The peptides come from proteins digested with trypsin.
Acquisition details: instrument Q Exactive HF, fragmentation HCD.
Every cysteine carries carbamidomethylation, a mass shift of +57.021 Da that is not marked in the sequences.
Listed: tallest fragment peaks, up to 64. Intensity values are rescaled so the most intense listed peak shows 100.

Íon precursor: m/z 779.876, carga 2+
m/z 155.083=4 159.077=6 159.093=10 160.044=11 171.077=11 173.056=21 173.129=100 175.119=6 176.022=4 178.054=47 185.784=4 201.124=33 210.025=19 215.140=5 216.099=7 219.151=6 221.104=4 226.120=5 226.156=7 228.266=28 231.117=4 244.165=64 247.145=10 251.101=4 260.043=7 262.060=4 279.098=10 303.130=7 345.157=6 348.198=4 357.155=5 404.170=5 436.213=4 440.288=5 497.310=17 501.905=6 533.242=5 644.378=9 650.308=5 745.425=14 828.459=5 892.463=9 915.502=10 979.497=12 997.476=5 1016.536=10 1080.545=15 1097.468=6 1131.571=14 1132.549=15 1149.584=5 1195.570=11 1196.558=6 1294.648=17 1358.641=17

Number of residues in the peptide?
14 residues.

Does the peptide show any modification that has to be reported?
Yes; oxidation on M7.

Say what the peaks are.
155.083 → int(GP)
173.129 → a2
201.124 → b2
226.156 → y2-H2O
244.165 → y2
279.098 → int(YD)
440.288 → y4
497.310 → y5
644.378 → y6
745.425 → y7
828.459 → y8-CH4SO
892.463 → y8
915.502 → y9-CH4SO
979.497 → y9
1080.545 → y10
1131.571 → y11-CH4SO
1195.570 → y11
1358.641 → y12

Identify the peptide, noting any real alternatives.
SIYDTSM(ox)TFGPVPK, probability 0.99

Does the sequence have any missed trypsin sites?
There are none.

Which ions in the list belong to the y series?
y2, y4, y5, y6, y7, y8, y9, y10, y11 and y12.

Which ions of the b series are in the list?
b2.